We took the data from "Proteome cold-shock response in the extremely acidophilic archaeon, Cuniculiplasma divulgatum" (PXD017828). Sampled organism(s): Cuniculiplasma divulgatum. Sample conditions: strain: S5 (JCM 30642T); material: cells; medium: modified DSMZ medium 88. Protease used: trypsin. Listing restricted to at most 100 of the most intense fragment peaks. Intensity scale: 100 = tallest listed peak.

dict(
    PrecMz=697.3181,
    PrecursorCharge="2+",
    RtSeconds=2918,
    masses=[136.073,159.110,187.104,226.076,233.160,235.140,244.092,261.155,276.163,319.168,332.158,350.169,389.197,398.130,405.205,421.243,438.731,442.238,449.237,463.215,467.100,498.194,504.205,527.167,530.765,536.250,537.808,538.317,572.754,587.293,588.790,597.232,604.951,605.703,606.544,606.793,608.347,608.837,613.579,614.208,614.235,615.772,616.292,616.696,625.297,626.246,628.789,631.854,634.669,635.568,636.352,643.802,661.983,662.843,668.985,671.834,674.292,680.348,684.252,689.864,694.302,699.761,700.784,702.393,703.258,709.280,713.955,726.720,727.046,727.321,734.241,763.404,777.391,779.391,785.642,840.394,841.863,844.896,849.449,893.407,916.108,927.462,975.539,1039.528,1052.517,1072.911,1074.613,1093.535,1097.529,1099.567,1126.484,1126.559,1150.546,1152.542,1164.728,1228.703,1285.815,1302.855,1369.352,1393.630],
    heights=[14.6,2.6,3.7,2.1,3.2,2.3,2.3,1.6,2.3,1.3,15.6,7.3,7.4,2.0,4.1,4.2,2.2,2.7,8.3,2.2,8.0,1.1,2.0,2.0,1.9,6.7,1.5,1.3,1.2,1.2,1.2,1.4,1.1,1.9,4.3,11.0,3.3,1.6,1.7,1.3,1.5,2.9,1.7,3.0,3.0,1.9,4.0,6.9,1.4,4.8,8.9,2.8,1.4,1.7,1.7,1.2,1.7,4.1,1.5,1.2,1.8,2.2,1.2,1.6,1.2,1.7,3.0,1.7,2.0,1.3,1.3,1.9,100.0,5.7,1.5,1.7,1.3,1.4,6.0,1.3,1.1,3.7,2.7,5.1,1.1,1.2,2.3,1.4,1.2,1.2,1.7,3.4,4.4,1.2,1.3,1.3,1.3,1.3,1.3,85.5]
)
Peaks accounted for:
m/z 276.163: y2
m/z 405.205: y3
m/z 536.250: y4
m/z 849.449: y7
m/z 1093.535: y9
m/z 1150.546: y10
m/z 244.092: b2
m/z 398.130: b4-H2O
m/z 527.167: b5-H2O
m/z 614.208: b6-H2O
m/z 1393.630: precursor
Hits:
* ENGDESILMETR	90%
Chemical formula: C55H92N16O24S
Intensity explained: 25%
Cleavages seen: 6 of 11
Protein match: Aminopeptidase (CSP5_2000, A0A1N5WUX8)
Location: 465-476
Precursor neutral mass: 1392.622 Da